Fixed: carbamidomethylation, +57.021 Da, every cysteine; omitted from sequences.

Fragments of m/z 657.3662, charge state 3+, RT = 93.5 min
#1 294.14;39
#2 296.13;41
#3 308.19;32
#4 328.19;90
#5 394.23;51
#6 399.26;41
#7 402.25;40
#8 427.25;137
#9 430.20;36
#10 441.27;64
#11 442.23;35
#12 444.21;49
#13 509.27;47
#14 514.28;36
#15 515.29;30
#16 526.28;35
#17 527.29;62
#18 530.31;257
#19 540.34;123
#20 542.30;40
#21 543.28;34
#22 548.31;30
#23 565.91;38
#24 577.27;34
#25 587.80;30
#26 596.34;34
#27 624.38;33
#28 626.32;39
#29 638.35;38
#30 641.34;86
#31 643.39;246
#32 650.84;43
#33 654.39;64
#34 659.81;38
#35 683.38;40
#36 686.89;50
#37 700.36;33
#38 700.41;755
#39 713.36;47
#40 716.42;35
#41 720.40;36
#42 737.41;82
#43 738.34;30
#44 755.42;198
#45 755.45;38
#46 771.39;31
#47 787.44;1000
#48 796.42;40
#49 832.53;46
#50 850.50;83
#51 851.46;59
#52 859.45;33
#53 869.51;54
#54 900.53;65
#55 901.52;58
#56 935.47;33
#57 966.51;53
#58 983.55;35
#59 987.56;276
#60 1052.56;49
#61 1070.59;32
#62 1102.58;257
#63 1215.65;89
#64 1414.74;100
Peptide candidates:
#1 IVDVLNTIDSLSGLQNIR (0.99)
Mods: none
Elemental formula: C85H148N24O29
Precursor error: -3.9 ppm
Cleavages seen: 13 of 17
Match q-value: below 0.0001
Precursor neutral mass: 1969.077 Da
Stretches of unproven order: I1-D3, N16-R18
Fragment matches: {"402.25": "y3", "530.31": "y4", "643.39": "y5", "700.41": "y6", "787.44": "y7", "394.23": "y7^2", "900.53": "y8", "987.56": "y9", "1102.58": "y10", "1215.65": "y11", "548.31": "y15^3", "328.19": "b3", "427.25": "b4", "540.34": "b5", "654.39": "b6", "755.42": "b7", "983.55": "b9", "1070.59": "b10", "683.38": "y6-17", "543.28": "y10-17^2", "737.41": "b7-18", "850.50": "b8-18", "966.51": "b9-17", "1052.56": "b10-18", "399.26": "a4", "442.23": "int. DVLN", "444.21": "int. NTID"}

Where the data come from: The sample analysed here came from Adineta vaga. Sample conditions: material: whole animal soluble protein extract. enzyme=trypsin. The instrument used was timsTOF Pro.